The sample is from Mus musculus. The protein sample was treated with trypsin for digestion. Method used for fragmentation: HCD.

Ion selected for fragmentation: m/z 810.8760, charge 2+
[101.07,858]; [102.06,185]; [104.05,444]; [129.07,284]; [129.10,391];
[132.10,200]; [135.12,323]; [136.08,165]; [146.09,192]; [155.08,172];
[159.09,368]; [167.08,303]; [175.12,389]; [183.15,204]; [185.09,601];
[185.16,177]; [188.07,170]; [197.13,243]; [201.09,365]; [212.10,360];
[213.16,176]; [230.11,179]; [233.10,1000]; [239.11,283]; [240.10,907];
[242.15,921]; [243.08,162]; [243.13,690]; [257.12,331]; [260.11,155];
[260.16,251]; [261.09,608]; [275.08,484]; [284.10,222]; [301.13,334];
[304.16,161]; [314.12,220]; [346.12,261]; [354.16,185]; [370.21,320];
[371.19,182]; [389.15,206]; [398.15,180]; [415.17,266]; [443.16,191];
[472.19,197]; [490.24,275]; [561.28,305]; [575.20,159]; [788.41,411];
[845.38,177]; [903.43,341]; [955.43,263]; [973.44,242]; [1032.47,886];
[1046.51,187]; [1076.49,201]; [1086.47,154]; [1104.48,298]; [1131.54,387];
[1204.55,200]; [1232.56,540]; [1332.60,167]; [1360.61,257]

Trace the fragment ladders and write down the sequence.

The precursor's neutral mass is 1619.737 Da, given m/z 810.8760 and charge 2+.

y series, C-terminal residue first, counted from water plus a proton (19.018):
y1 175.12: +156.10 = R
y2 304.16: +129.04 = E
y3 490.24: +186.08 = W
y4 561.28: +71.04 = A
y6 788.41: +227.13 = possibly A + R, or L/I + N, or Q + V
y7 903.43: +115.02 = D
y8 1032.47: +129.04 = E
y9 1131.54: +99.07 = V
Final y -> MH+: 489.20 = residues not identified by this step

Start at 1.007 (a proton) and follow the b series from the N-terminus:
b2 261.09: +260.08 = possibly E + M
b3 389.15: +128.06 = Q

Across the two ladders, b 389.15 to the complement of y 1131.54: 101.06 = T

That gives {260.08}QTVED{227.13}AWER; these steps do not settle the rest.

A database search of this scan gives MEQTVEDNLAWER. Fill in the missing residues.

Gap 260.08 -> ME (260.083)
Gap 227.13 -> NL (227.127)
Calculated mass 1619.725 Da; observed 1619.737 Da.

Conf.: good, 90%
Peak annotations:
m/z 101.07: immonium Q
m/z 102.06: immonium E
m/z 104.05: immonium M
m/z 159.09: immonium W
m/z 175.12: y1
m/z 233.10: a2
m/z 243.08: b2-H2O
m/z 261.09: b2
m/z 304.16: y2
m/z 389.15: b3
m/z 472.19: b4-H2O
m/z 490.24: y3
m/z 561.28: y4
m/z 788.41: y6
m/z 903.43: y7
m/z 1032.47: y8
m/z 1131.54: y9